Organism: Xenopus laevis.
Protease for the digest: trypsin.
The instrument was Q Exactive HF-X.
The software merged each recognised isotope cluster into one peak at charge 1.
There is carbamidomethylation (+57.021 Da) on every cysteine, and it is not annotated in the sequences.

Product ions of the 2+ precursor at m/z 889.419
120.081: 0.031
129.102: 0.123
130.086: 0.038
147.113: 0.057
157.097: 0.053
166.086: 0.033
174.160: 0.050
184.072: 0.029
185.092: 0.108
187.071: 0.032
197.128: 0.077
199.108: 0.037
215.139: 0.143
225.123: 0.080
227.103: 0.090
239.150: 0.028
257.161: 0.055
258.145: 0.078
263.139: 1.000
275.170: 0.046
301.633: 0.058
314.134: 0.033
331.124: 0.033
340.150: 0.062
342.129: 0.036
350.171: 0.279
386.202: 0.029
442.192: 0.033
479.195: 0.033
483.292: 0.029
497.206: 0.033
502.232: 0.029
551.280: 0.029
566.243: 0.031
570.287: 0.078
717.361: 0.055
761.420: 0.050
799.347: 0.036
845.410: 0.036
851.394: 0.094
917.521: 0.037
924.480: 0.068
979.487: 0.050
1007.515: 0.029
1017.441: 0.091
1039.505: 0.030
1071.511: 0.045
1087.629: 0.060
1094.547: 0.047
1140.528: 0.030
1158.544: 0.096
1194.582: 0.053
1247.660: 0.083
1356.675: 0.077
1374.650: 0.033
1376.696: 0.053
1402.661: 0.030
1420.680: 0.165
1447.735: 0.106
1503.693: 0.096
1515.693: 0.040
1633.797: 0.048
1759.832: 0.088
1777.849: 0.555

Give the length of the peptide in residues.
16 amino acid residues.

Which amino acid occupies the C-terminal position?
Phenylalanine, F.

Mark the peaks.
166.086  y_1+ +F
263.139  y_2+ +P
350.171  y_3+ +S
497.206  y_4+ +M[Oxidation]
851.394  y_8+
979.487  y_9+ +K
1194.582  y_11+ +SQ
1420.680  y_13+ +PE
799.347  b_7+
1515.693  b_14+
479.195  y_4-H2O+
1356.675  y_13-CH4SO+
1402.661  y_13-H2O+
225.123  b_2-H2O+
340.150  b_3-H2O+
566.243  b_5-H2O+
215.139  a_2+
157.097  int(PS-CO)
185.092  int(PS)
199.108  int(PE-CO)
227.103  int(PE)
257.161  int(QK)
258.145  int(SAV)
314.134  int(PES)
342.129  int(DPE)
442.192  int(PESQ)
502.232  int(PSAVM[Oxidation])
570.287  int(PESQK)
120.081  imm F

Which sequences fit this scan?
EIDPESQKPSAVM[Oxidation]SPF 98%

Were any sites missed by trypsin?
The peptide contains none.